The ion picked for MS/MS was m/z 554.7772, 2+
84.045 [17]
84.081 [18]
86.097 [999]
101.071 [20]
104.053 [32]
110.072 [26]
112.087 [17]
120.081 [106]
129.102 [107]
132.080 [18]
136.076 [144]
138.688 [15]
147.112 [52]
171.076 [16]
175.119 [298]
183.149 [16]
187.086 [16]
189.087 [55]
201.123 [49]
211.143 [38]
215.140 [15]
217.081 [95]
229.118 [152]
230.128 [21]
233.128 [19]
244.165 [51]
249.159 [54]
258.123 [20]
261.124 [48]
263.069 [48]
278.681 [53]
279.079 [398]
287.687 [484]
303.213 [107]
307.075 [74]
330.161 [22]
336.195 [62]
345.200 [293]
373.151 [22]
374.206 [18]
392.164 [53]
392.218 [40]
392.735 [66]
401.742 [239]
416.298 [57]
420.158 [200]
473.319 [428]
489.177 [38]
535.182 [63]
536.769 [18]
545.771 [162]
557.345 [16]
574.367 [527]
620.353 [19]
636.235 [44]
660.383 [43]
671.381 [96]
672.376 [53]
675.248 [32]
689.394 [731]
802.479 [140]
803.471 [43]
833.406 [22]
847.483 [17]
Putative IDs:
- C(pyrocam)YLDTGLKR (0.75)
- another sequence or form (0.25)
Observed mass: 1107.540 Da
Fragment matches: 175.119 = y1, 303.213 = y2, 416.298 = y3, 473.319 = y4, 574.367 = y5, 287.687 = y5++, 689.394 = y6, 345.200 = y6++, 802.479 = y7, 401.742 = y7++, 307.075 = b2, 420.158 = b3, 535.182 = b4, 636.235 = b5, 557.345 = y5-NH3, 278.681 = y5-H2O++, 671.381 = y6-H2O, 336.195 = y6-H2O++, 392.735 = y7-H2O++, 675.248 = b6-H2O, 279.079 = a2, 392.164 = a3, 545.771 = precursor-H2O++, 189.087 = int(DT-CO), 201.123 = int(LD-CO), 217.081 = int(DT), 229.118 = int(LD), 84.081 = Imm-K-NH3, 86.097 = Imm-L/I, 112.087 = Imm-R-NH3, 136.076 = Imm-Y

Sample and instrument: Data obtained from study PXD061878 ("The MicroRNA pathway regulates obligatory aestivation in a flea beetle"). Origin (species): Psylliodes chrysocephalus. Sample details: material: whole body, adult females (pool of 4). The proteins underwent trypsin digestion. The measurements used Q Exactive as the mass spectrometer and HCD for fragmentation.